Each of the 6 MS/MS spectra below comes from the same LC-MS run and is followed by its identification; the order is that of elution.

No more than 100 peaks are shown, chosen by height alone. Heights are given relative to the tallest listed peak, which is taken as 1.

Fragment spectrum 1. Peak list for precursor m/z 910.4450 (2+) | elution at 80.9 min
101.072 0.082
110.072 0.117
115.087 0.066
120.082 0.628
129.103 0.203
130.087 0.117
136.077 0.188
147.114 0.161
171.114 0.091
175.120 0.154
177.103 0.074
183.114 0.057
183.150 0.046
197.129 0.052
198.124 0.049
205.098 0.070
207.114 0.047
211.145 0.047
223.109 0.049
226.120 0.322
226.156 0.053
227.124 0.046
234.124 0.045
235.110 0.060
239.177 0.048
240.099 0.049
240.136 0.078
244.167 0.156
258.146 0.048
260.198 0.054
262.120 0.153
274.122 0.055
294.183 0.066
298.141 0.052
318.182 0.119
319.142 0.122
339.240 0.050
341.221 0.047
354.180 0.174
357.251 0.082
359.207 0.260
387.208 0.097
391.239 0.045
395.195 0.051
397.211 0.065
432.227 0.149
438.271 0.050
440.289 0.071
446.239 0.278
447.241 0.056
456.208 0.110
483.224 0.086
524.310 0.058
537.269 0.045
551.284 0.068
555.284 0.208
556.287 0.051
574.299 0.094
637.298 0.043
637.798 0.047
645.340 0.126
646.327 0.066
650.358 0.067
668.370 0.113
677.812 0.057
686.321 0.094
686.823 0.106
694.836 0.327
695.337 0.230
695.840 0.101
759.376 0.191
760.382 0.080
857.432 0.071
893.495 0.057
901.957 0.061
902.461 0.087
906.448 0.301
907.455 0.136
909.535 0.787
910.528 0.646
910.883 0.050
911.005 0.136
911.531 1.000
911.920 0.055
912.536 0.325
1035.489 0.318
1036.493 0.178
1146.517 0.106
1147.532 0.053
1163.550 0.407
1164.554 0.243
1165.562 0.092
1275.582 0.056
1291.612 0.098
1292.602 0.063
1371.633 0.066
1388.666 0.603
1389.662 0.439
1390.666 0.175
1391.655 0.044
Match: IGFNPQQEFNAQSPSR, probability 0.99
Peak identities: 101.072 immonium Q; 120.082 immonium F; 171.114 b_2; 175.120 y_1; 177.103 int. GF-CO; 198.124 int. PQ-CO; 205.098 int. GF; 226.120 int. PQ; 227.124 int. PQ isotope; 234.124 int. FN-CO; 262.120 int. FN; 318.182 b_3; 319.142 int. GFN; 354.180 int. PQQ; 359.207 y_3; 432.227 b_4; 446.239 y_4; 447.241 y_4 isotope; 483.224 int. PQQE; 574.299 y_5; 637.298 y_11-H2O++; 637.798 y_11-NH3++; 645.340 y_6; 686.321 y_12-NH3++; 686.823 y_12-NH3++ isotope; 694.836 y_12++; 695.337 y_12++ isotope; 695.840 y_12++ 2nd isotope; 759.376 y_7; 760.382 y_7 isotope; 906.448 y_8; 907.455 y_8 isotope; 1035.489 y_9; 1036.493 y_9 isotope; 1146.517 y_10-NH3; 1163.550 y_10; 1164.554 y_10 isotope; 1165.562 y_10 2nd isotope; 1291.612 y_11; 1371.633 y_12-NH3; 1388.666 y_12; 1389.662 y_12 isotope; 1390.666 y_12 2nd isotope

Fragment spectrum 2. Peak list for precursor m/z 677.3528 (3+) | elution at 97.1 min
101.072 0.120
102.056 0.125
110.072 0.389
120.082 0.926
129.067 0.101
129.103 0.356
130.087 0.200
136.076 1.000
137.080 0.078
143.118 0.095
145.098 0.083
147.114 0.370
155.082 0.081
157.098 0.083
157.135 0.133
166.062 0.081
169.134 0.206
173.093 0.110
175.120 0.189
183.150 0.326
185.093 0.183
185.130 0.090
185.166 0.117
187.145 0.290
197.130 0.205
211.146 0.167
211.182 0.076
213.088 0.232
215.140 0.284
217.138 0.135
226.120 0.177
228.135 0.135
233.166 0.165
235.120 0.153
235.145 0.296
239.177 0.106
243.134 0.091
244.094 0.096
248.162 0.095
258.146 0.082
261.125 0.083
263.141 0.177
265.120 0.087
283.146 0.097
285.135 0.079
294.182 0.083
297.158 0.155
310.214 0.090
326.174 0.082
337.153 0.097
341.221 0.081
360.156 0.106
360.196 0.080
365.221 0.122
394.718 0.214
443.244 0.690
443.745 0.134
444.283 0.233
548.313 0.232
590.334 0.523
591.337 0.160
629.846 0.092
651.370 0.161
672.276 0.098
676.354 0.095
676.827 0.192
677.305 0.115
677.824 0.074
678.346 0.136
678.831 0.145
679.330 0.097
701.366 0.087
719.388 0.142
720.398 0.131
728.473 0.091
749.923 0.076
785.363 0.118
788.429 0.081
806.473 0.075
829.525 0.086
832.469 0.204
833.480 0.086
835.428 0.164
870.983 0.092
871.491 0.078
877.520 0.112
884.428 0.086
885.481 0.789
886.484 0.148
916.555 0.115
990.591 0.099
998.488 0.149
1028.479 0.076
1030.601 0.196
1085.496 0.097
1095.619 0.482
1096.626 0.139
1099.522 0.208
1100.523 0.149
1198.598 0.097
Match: AGDFGSHIVSGAVIEPQAFK, probability 0.99
Peak identities: 101.072 a_2; 102.056 immonium E; 110.072 immonium H; 120.082 immonium F; 129.067 b_2; 129.103 y_1-H2O; 130.087 y_1-NH3; 147.114 y_1; 228.135 int. GAV; 244.094 b_3; 294.182 y_2; 297.158 int. PQA; 341.221 int. GAVI; 360.196 y_6++; 365.221 y_3; 590.334 y_5; 591.337 y_5 isotope; 672.276 b_7; 701.366 y_6-H2O; 785.363 b_8; 832.469 y_7; 833.480 y_7 isotope; 884.428 b_9; 885.481 y_17-NH3++; 1028.479 b_11; 1099.522 b_12; 1100.523 b_12 isotope; 1198.598 b_13

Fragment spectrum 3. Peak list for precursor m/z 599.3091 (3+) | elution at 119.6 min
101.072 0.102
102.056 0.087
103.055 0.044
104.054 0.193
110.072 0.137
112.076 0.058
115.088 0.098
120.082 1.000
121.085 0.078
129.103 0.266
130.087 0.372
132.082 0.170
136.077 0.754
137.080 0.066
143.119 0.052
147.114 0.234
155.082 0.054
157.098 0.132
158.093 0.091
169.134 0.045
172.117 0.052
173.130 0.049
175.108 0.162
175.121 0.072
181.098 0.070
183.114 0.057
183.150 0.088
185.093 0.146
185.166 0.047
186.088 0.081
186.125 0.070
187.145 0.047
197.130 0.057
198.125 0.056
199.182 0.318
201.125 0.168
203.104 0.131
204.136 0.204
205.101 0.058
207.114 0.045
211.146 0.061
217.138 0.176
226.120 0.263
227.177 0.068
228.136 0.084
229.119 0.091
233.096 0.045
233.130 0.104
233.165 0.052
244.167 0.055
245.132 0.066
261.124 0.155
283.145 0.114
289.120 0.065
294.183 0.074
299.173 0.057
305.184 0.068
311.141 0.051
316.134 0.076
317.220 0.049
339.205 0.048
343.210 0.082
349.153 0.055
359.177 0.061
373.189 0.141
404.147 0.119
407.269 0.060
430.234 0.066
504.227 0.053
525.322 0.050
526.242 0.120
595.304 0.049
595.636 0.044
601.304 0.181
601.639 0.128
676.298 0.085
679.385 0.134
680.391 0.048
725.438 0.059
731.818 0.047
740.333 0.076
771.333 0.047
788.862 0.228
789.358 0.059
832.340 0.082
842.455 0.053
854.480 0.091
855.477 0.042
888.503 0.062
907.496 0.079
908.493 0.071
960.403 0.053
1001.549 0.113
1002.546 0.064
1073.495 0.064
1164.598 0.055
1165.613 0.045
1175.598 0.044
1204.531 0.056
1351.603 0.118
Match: TTMINAYFESLHAIGK, probability 0.99
Peak identities: 102.056 immonium E; 104.054 immonium M; 110.072 immonium H; 120.082 immonium F; 121.085 immonium F isotope; 129.103 y_1-H2O; 130.087 y_1-NH3; 136.077 immonium Y; 137.080 immonium Y isotope; 147.114 y_1; 175.108 a_2; 185.093 b_2-H2O; 186.125 y_2-H2O; 203.104 b_2; 204.136 y_2; 299.173 int. INA; 316.134 b_3-H2O; 317.220 y_3; 349.153 int. NAY; 359.177 int. MIN; 525.322 y_5; 725.438 y_7; 854.480 y_8; 855.477 y_8 isotope; 1001.549 y_9; 1002.546 y_9 isotope

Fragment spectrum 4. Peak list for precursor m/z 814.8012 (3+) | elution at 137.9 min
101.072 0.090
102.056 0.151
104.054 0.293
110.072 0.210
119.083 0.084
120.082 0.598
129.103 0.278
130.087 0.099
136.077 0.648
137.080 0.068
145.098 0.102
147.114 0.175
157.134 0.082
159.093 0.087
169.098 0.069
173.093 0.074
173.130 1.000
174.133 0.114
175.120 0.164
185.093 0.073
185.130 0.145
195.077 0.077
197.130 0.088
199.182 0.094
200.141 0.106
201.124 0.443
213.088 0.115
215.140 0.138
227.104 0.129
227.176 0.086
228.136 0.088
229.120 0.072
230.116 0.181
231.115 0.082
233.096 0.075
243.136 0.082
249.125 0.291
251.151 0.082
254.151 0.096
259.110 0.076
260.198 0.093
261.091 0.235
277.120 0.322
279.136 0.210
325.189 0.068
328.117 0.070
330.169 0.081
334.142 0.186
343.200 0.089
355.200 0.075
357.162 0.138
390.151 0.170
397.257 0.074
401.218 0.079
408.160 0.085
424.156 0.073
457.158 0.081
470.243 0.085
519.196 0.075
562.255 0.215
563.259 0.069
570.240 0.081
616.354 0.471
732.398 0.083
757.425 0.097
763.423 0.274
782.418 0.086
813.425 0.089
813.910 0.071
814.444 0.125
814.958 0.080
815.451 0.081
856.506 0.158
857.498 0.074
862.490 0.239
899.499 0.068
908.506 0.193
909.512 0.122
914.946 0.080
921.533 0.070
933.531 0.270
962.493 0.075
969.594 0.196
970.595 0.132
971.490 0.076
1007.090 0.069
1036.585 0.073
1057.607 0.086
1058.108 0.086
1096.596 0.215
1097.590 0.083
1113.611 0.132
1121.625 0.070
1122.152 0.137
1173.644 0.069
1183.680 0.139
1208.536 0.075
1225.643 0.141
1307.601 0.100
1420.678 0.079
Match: SIETGLTILEVLHKPWIDHIK, probability 0.90
Peak identities: 102.056 immonium E; 110.072 immonium H; 129.103 y_1-H2O; 130.087 y_1-NH3; 147.114 y_1; 159.093 immonium W; 173.130 a_2; 174.133 a_2 isotope; 201.124 b_2; 260.198 y_2; 330.169 b_3; 397.257 y_3; 862.490 y_14-NH3++; 908.506 y_7; 909.512 y_7 isotope; 921.533 y_15++; 1036.585 y_8; 1121.625 y_19++; 1173.644 y_9

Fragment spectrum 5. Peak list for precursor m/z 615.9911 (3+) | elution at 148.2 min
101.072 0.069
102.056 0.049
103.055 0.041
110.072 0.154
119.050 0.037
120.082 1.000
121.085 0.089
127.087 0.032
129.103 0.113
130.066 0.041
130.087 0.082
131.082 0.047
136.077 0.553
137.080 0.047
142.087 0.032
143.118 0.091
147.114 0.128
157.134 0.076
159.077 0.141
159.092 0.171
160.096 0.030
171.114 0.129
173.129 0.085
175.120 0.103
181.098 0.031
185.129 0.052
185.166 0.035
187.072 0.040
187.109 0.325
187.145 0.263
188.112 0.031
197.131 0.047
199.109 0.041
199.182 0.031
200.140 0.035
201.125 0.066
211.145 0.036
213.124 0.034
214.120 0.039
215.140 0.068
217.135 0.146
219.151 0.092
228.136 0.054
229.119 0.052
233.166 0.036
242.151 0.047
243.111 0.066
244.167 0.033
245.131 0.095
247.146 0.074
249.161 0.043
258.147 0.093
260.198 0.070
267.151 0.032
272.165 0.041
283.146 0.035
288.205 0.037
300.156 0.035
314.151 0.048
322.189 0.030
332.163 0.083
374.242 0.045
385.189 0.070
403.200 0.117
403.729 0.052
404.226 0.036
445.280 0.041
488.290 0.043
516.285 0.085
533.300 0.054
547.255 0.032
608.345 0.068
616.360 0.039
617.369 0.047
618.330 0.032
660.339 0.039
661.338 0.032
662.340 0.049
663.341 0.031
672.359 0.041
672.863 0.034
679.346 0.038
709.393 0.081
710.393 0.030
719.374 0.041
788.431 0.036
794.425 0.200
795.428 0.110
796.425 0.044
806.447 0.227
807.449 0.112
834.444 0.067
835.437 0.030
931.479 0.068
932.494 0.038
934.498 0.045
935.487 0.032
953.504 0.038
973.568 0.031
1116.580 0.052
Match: DVPFSAIYFPTYANLK, probability 0.99
Peak identities: 120.082 immonium F; 121.085 immonium F isotope; 129.103 y_1-H2O; 130.087 y_1-NH3; 136.077 immonium Y; 137.080 immonium Y isotope; 147.114 y_1; 187.109 a_2; 188.112 a_2 isotope; 260.198 y_2; 272.165 int. SAI; 314.151 int. PFS-H2O; 332.163 int. PFS; 374.242 y_3; 403.200 int. PFSA; 403.729 y_7++; 445.280 y_4; 516.285 int. PFSAI; 547.255 int. PTYAN; 608.345 y_5; 660.339 int. PTYANL; 661.338 int. PTYANL isotope; 679.346 int. PFSAIY; 709.393 y_6; 710.393 y_6 isotope; 788.431 y_7-H2O; 806.447 y_7; 807.449 y_7 isotope; 1116.580 y_9

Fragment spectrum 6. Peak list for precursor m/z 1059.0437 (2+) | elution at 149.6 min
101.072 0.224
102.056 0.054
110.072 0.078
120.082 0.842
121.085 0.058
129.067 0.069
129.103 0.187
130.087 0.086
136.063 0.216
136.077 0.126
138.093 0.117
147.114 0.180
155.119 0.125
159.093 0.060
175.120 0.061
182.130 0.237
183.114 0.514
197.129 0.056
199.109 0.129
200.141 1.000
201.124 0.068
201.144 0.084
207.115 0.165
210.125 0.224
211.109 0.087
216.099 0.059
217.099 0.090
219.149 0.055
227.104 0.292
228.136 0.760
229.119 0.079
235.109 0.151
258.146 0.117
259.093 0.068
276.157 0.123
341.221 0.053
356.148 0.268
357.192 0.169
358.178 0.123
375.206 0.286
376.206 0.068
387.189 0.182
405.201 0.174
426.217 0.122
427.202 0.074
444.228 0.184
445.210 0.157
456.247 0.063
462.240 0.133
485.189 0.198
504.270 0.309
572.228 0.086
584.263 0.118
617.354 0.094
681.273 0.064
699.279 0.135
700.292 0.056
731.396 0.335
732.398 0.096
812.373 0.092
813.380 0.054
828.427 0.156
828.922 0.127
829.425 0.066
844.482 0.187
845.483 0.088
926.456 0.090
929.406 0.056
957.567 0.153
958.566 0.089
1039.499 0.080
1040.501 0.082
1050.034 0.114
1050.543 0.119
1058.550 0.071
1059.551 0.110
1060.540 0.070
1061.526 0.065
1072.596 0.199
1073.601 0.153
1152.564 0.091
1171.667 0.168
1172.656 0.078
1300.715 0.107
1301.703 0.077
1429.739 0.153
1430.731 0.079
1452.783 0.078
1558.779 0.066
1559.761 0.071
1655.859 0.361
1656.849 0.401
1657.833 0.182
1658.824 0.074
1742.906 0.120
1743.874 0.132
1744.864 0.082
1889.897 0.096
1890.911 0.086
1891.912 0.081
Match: QVFSPEEEVDLLNIVEEK, probability 0.99
Peak identities: 101.072 a_1; 102.056 immonium E; 120.082 immonium F; 121.085 immonium F isotope; 129.103 y_1-H2O; 130.087 y_1-NH3; 147.114 y_1; 199.109 int. PE-CO; 200.141 a_2; 201.124 int. EV-CO; 201.144 a_2 isotope; 207.115 int. FS-CO; 210.125 b_2-H2O; 211.109 b_2-NH3; 217.099 int. FS-H2O; 227.104 int. PE; 228.136 b_2; 229.119 int. EV; 235.109 int. FS; 258.146 y_2-H2O; 259.093 int. EE; 276.157 y_2; 341.221 int. LLN; 356.148 int. PEE; 357.192 b_3-H2O; 358.178 b_3-NH3; 375.206 b_3; 376.206 b_3 isotope; 387.189 y_3-H2O; 405.201 y_3; 444.228 b_4-H2O; 445.210 b_4-NH3; 456.247 int. DLLN; 462.240 b_4; 485.189 int. PEEE; 504.270 y_4; 584.263 int. PEEEV; 617.354 y_5; 731.396 y_6; 732.398 y_6 isotope; 828.427 y_14++; 828.922 y_14++ isotope; 829.425 y_14++ 2nd isotope; 844.482 y_7; 845.483 y_7 isotope; 957.567 y_8; 958.566 y_8 isotope; 1050.034 p-H2O++; 1050.543 p-H2O++ isotope; 1072.596 y_9; 1073.601 y_9 isotope; 1171.667 y_10; 1300.715 y_11; 1429.739 y_12; 1430.731 y_12 isotope; 1655.859 y_14; 1656.849 y_14 isotope

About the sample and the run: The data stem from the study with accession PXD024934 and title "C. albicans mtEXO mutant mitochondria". The sample is from Candida albicans. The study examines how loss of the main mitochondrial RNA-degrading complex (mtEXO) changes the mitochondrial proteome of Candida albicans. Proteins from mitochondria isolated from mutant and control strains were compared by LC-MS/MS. Digested with trypsin. The measurements used LTQ Orbitrap Elite as the mass spectrometer and HCD for fragmentation.